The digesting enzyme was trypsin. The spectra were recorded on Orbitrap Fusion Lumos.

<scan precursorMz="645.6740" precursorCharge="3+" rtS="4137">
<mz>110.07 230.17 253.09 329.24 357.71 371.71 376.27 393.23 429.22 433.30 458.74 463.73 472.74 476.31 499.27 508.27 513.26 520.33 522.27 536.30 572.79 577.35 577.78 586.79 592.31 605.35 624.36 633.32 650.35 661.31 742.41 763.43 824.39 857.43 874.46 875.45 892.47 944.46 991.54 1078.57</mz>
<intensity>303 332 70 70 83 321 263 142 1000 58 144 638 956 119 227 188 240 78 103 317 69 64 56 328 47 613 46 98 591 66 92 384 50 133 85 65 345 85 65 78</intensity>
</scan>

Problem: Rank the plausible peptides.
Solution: (tmt)-VFEHDSVELNC(cam)K(tmt)
Est. probability: 99%

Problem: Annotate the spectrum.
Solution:
| m/z | ion |
|---|---|
| 429.22 | b5 2+ |
| 472.74 | b6 2+ |
| 463.73 | b6-H2O 2+ |
| 605.35 | b3 |
| 650.35 | y3 |
| 763.43 | y4 |
| 892.47 | y5 |
| 230.17 | whole tag |
| 586.79 | b8 2+ |
| 371.71 | b4 2+ |
| 536.30 | y2 |
| 110.07 | imm. H |
| 376.27 | y1 |
| 513.26 | b7-H2O 2+ |
| 857.43 | b5 |
| 476.31 | b2 |
| 522.27 | b7 2+ |
| 633.32 | y3-NH3 |
| 742.41 | b4 |
| 874.46 | y5-H2O |
| 944.46 | b6 |
| 1078.57 | y7 |
| 329.24 | b1 |
| 253.09 | int HD |
| 875.45 | y5-NH3 |
| 991.54 | y6 |
| 577.35 | a3 |
| 577.78 | b8-H2O 2+ |